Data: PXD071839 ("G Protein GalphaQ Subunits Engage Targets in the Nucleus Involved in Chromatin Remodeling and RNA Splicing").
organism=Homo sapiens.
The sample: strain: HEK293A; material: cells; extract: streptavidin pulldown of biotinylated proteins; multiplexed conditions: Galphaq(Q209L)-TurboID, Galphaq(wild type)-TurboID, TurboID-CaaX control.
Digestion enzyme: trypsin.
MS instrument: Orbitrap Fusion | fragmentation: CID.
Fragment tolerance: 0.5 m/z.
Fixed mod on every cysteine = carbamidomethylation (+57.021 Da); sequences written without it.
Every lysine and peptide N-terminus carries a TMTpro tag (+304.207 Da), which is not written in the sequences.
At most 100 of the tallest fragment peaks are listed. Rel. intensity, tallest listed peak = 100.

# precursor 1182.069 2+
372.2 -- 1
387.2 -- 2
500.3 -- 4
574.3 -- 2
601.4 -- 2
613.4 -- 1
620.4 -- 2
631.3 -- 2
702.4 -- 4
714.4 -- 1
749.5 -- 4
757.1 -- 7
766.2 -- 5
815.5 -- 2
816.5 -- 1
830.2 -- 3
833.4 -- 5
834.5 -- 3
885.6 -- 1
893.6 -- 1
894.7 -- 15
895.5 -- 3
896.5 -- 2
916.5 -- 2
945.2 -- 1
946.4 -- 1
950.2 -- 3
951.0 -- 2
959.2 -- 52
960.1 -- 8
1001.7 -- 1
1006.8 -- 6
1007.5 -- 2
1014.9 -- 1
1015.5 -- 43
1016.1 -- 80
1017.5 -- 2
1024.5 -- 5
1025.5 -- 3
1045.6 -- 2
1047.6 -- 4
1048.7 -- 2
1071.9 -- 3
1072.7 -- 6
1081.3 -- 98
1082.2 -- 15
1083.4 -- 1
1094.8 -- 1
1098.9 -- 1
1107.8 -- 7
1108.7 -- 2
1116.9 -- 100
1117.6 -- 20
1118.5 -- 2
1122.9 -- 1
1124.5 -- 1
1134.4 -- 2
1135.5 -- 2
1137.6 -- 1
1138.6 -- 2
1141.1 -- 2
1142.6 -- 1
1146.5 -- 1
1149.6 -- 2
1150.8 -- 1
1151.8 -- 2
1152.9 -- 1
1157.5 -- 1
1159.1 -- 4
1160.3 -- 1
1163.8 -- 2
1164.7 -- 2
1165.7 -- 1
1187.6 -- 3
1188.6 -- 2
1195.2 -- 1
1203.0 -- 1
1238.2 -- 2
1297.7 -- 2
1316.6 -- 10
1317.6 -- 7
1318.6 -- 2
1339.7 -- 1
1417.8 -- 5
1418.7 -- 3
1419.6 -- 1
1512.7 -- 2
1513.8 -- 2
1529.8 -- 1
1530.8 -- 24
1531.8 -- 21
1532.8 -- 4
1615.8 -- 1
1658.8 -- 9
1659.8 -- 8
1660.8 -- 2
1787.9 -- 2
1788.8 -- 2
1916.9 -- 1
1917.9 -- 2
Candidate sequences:
  SDLEM(+15.99)QYETLQEELMAL (high, 90%)
Chemical formula: C95[13C]7H164N20[15N]2O37S2; Theoretical neutral mass: 2362.1245 Da; Explained intensity: 18%; Backbone bonds with an ion: 8 of 16; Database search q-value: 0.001; Stretches of unproven order: S1-E4, M5-Q6, E13-L17
Assignments: {"1530.8": "b10", "1531.8": "b10 isotope", "1316.6": "b8", "1658.8": "b11", "1659.8": "b11 isotope", "1317.6": "b8 isotope", "1417.8": "b9", "833.4": "y7", "1024.5": "b6", "749.5": "b4", "1047.6": "y9", "1187.6": "b7", "1418.7": "b9 isotope", "834.5": "y7 isotope", "1025.5": "b6 isotope", "1787.9": "b12", "1788.8": "b12 isotope", "1048.7": "y9 isotope", "1188.6": "b7 isotope", "815.5": "y7-H2O", "816.5": "y7-H2O isotope"}